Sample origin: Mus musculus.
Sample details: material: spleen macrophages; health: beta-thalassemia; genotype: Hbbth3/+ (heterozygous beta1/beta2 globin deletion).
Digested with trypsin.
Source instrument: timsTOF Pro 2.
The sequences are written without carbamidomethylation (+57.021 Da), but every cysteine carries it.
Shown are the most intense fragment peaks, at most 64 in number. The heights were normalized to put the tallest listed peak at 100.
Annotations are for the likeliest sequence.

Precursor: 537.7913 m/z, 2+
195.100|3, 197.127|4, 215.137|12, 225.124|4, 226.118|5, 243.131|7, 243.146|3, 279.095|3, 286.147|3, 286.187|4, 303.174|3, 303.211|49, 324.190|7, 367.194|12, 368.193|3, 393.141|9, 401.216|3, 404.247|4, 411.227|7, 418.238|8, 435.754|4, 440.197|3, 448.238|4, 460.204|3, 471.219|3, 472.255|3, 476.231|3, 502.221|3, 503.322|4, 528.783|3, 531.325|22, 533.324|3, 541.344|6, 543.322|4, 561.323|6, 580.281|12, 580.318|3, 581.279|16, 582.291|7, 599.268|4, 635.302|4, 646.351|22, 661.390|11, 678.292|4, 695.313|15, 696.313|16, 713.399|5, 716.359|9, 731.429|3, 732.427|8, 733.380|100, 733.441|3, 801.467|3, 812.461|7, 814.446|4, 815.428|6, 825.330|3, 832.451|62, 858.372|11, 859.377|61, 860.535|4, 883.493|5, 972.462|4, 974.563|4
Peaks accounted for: 733.380 is y6, 832.451 is y7, 303.211 is y2, 531.325 is y4, 646.351 is y5, 215.137 is a2, 367.194 is y6^2+, 716.359 is y6-NH3, 418.238 is y3, 324.190 is b3-H2O, 243.131 is b2, 411.227 is b4-H2O, 815.428 is y7-NH3, 814.446 is y7-H2O, 286.187 is y2-NH3, 225.124 is b2-H2O, 528.783 is precursor-H2O^2+, 401.216 is y3-NH3
Best candidate: ELVSDLDKR
Certainty: very strong
PTMs: none | Calculated monoisotopic mass: 1073.5717 Da | Mass error: -3.4 ppm | Bonds covered: 6 of 8 | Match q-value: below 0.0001 | Measured neutral mass: 1073.568 Da